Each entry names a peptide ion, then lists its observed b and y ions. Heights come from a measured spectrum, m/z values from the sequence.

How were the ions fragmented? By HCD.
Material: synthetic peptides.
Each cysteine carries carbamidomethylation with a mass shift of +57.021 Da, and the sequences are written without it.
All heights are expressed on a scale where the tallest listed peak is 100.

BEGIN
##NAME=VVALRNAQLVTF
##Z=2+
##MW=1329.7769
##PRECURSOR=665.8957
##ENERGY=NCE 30
n,mz,I(rel),ion
1,166.086,25,y1
2,199.144,20,b2
3,267.134,100,y2
4,270.181,6,b3
5,362.727,1,b7^2
6,366.202,3,y3
7,383.265,1,b4
8,426.756,35,b8^2
9,479.286,1,y4
10,483.298,26,b9^2
11,532.832,2,b10^2
12,539.366,3,b5
13,583.356,16,b11^2
14,607.345,1,y5
15,653.409,2,b6
16,724.446,7,b7
17,852.505,45,b8
18,965.589,52,b9
19,1061.610,1,y9
20,1064.657,53,b10
21,1132.647,6,y10
22,1165.705,3,b11
23,1231.716,1,y11
END

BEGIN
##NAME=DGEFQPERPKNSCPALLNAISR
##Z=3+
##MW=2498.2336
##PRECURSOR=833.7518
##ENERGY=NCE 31
n,mz,I(rel),ion
1,173.056,8,b2
2,175.119,5,y1
3,302.098,36,b3
4,375.235,2,y3
5,446.272,1,y4
6,449.167,13,b4
7,477.790,7,y9^2
8,557.805,1,y10^2
9,560.315,8,y5
10,577.225,5,b5
11,649.810,2,b11^2
12,673.399,11,y6
13,693.326,2,b12^2
14,722.390,1,y13^2
15,770.917,4,y14^2
16,773.341,3,b13^2
17,786.483,10,y7
18,848.967,5,y15^2
19,857.520,5,y8
20,913.489,3,y16^2
21,954.573,34,y9
22,959.422,4,b8
23,962.015,100,y17^2
24,970.470,4,b17^2
25,1026.044,18,y18^2
26,1099.579,10,y19^2
27,1114.604,3,y10
28,1184.569,1,b10
29,1201.636,4,y11
30,1315.679,2,y12
END

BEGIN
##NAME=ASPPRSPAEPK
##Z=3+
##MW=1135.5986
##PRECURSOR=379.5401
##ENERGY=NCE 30
n,mz,I(rel),ion
1,147.113,14,y1
2,159.076,30,b2
3,244.166,100,y2
4,255.145,1,b5^2
5,373.208,1,y3
6,392.719,2,y7^2
7,441.246,52,y8^2
8,444.245,1,y4
9,489.772,72,y9^2
10,509.283,4,b5
11,533.288,8,y10^2
12,628.330,1,y6
13,693.368,1,b7
14,881.484,10,y8
END

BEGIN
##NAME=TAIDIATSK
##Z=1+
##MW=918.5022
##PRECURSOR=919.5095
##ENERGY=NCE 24
n,mz,I(rel),ion
1,335.193,62,y3
2,401.203,34,b4
3,406.230,100,y4
4,514.287,33,b5
5,519.314,92,y5
6,585.324,45,b6
7,634.341,35,y6
8,686.372,34,b7
9,747.425,12,y7
10,773.404,25,b8
END

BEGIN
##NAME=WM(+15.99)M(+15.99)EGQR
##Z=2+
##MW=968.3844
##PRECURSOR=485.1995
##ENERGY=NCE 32
n,mz,I(rel),ion
1,175.119,61,y1
2,334.122,19,b2
3,360.199,24,y3
4,392.160,16,y6^2
5,489.242,63,y4
6,636.277,100,y5
7,783.312,84,y6
END

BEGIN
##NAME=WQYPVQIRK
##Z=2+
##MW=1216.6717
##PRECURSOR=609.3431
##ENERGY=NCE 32
n,mz,I(rel),ion
1,147.113,2,y1
2,303.214,3,y2
3,315.145,60,b2
4,322.216,1,y5^2
5,370.742,10,y6^2
6,416.298,3,y3
7,452.274,11,y7^2
8,478.208,9,b3
9,516.303,2,y8^2
10,544.357,6,y4
11,643.425,5,y5
12,674.330,1,b5
13,740.478,100,y6
14,903.541,91,y7
15,1031.600,10,y8
16,1071.573,1,b8
END

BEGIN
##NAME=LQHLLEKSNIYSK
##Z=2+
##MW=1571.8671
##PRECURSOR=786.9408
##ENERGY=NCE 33
n,mz,I(rel),ion
1,147.113,13,y1
2,234.145,43,y2
3,242.150,17,b2
4,379.209,100,b3
5,397.208,42,y3
6,475.277,5,b8^2
7,492.293,35,b4
8,510.292,8,y4
9,532.298,5,b9^2
10,541.298,2,y9^2
11,588.840,5,b10^2
12,597.840,5,y10^2
13,605.377,19,b5
14,624.335,7,y5
15,666.370,96,y11^2
16,670.372,4,b11^2
17,711.367,22,y6
18,713.888,2,b12^2
19,730.399,6,y12^2
20,734.420,19,b6
21,839.462,24,y7
22,862.515,4,b7
23,949.547,3,b8
24,968.505,34,y8
25,1063.589,14,b9
26,1081.589,63,y9
27,1176.674,14,b10
28,1194.673,36,y10
29,1331.732,20,y11
30,1339.737,6,b11
31,1426.769,2,b12
END

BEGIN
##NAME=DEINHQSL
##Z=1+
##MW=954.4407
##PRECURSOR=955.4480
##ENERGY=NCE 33
n,mz,I(rel),ion
1,245.077,32,b2
2,347.193,13,y3
3,358.161,13,b3
4,472.204,15,b4
5,484.251,68,y4
6,598.294,36,y5
7,609.263,100,b5
8,737.321,84,b6
9,824.353,30,b7
END

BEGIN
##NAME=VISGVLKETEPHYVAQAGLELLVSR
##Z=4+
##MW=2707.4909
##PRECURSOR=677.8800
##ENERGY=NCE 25
n,mz,I(rel),ion
1,175.119,8,y1
2,213.160,9,b2
3,237.655,4,y4^2
4,262.151,21,y2
5,294.197,5,y5^2
6,358.719,6,y6^2
7,361.219,56,y3
8,415.261,4,y7^2
9,456.282,6,b5
10,474.303,67,y4
11,584.649,14,b16^3
12,587.388,59,y5
13,608.328,18,b17^3
14,627.335,21,b18^3
15,628.339,5,y17^3
16,665.030,9,b19^3
17,716.430,50,y6
18,745.739,5,b21^3
19,776.922,8,b14^2
20,812.441,17,b15^2
21,832.787,6,y23^3
22,876.470,33,b16^2
23,911.989,22,b17^2
24,940.499,100,b18^2
25,942.005,17,y17^2
26,997.041,29,b19^2
27,1061.563,51,b20^2
28,1118.105,8,b21^2
END

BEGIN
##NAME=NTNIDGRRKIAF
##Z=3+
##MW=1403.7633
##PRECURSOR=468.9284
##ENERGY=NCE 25
n,mz,I(rel),ion
1,166.086,10,y1
2,216.098,16,b2
3,237.123,2,y2
4,330.141,1,b3
5,424.267,44,y7^2
6,464.241,1,b8^2
7,481.780,9,y8^2
8,538.322,20,y9^2
9,558.252,2,b5
10,584.831,2,b10^2
11,595.344,100,y10^2
12,620.349,8,b11^2
13,645.867,50,y11^2
END

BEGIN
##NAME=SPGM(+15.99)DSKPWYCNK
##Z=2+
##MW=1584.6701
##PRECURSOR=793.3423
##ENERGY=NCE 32
n,mz,I(rel),ion
1,147.113,7,y1
2,185.092,18,b2
3,242.114,20,b3
4,261.156,24,y2
5,389.149,11,b4
6,421.186,38,y3
7,504.176,15,b5
8,584.250,25,y4
9,591.208,5,b6
10,672.789,6,y10^2
11,701.300,19,y11^2
12,719.303,20,b7
13,749.826,21,y12^2
14,770.329,8,y5
15,867.382,100,y6
16,995.477,7,y7
17,1082.509,20,y8
18,1197.536,15,y9
19,1401.593,12,y11
END

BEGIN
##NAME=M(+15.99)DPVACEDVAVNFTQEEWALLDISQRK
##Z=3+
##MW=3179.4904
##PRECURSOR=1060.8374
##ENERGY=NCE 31
n,mz,I(rel),ion
1,147.113,12,y1
2,263.070,100,b2
3,303.214,7,y2
4,360.122,40,b3
5,431.272,11,y3
6,459.191,71,b4
7,518.305,56,y4
8,522.314,4,y9^2
9,530.228,60,b5
10,615.354,15,y10^2
11,631.389,86,y5
12,679.875,5,y11^2
13,690.259,25,b6
14,744.396,7,y12^2
15,746.416,88,y6
16,808.426,5,y13^2
17,819.301,12,b7
18,858.949,26,y14^2
19,859.500,75,y7
20,932.484,7,y15^2
21,934.328,6,b8
22,972.584,61,y8
23,989.505,50,y16^2
24,1033.396,13,b9
25,1039.039,36,y17^2
26,1043.621,66,y9
27,1074.558,60,y18^2
28,1104.434,14,b10
29,1124.092,31,y19^2
30,1181.605,31,y20^2
31,1229.700,52,y10
32,1246.127,34,y21^2
33,1326.142,58,y22^2
34,1358.743,26,y11
35,1361.661,94,y23^2
36,1411.195,12,y24^2
37,1459.721,29,y25^2
38,1487.785,18,y12
39,1615.844,10,y13
40,1716.891,13,y14
41,1978.003,5,y16
END

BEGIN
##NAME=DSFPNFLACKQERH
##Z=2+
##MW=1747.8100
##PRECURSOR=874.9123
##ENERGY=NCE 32
n,mz,I(rel),ion
1,156.077,67,y1
2,203.066,7,b2
3,441.220,7,y3
4,569.279,12,y4
5,594.801,8,y9^2
6,651.822,6,y10^2
7,697.374,9,y5
8,700.349,100,y11^2
9,708.299,5,b6
10,773.883,16,y12^2
11,817.399,8,y13^2
12,857.405,26,y6
13,928.442,47,y7
14,1041.526,26,y8
15,1188.594,13,y9
16,1302.637,11,y10
17,1399.690,20,y11
END